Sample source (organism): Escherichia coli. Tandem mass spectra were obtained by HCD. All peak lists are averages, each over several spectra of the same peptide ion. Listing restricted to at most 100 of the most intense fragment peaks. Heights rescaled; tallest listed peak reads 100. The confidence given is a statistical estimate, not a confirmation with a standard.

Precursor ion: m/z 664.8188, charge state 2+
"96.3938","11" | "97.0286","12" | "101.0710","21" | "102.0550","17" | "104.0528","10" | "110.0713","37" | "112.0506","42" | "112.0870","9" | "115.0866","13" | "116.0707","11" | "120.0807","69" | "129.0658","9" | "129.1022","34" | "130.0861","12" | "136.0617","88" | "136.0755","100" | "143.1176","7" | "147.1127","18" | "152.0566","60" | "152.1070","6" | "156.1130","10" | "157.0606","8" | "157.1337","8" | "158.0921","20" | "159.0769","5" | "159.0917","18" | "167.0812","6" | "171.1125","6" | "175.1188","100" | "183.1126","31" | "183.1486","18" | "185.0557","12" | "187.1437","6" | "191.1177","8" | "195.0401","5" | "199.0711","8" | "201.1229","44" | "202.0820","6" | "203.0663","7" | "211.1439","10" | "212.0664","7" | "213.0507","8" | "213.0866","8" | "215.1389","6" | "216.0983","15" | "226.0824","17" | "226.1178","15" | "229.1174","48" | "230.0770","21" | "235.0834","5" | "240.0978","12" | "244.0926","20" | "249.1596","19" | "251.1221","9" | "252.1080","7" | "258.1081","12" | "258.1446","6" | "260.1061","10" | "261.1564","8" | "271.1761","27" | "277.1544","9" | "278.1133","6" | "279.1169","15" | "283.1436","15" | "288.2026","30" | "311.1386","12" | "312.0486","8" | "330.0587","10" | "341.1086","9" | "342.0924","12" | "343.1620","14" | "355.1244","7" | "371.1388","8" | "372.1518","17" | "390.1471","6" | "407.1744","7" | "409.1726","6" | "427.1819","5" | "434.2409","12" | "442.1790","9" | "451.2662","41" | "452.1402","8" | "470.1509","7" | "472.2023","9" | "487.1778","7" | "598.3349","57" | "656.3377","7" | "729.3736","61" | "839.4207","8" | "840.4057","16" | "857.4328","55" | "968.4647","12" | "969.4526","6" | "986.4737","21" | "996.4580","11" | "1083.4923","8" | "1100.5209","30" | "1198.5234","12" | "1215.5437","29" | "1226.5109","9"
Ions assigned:
  175.1188 y1
  288.2026 y2
  451.2662 y3
  598.3349 y4
  729.3736 y5
  857.4328 y6
  986.4737 y7
  1100.5209 y8
  1215.5437 y9
  229.1174 b2
  343.1620 b3
  472.2023 b4
  158.0921 y1-NH3
  271.1761 y2-NH3
  434.2409 y3-NH3
  840.4057 y6-NH3
  968.4647 y7-H2O
  969.4526 y7-NH3
  1083.4923 y8-NH3
  1198.5234 y9-NH3
  201.1229 a2
  202.0820 int. DN-CO
  216.0983 int. NE-CO
  226.0824 int. NE-H2O
  230.0770 int. DN
  240.0978 int. EQ-H2O
  244.0926 int. NE
  249.1596 int. YL-CO
  251.1221 int. MF-CO
  258.1081 int. EQ
  260.1061 int. QM
  277.1544 int. YL
  279.1169 int. MF
  283.1436 int. FY-CO
  311.1386 int. FY
  372.1518 int. NEQ
  407.1744 int. QMF
  442.1790 int. MFY
  487.1778 int. DNEQ
  101.0710 imm(Q)
  102.0550 imm(E)
  104.0528 imm(M)
  112.0870 imm(R-NH3)
  120.0807 imm(F)
  136.0755 imm(Y)
Peptide: IDNEQMFYLR
Est. probability: 99%
Modifications: none
Monoisotopic mass: 1327.6231 Da
Explained intensity: 61%
Bonds covered: 9 of 9
Residues whose order the peaks leave open: none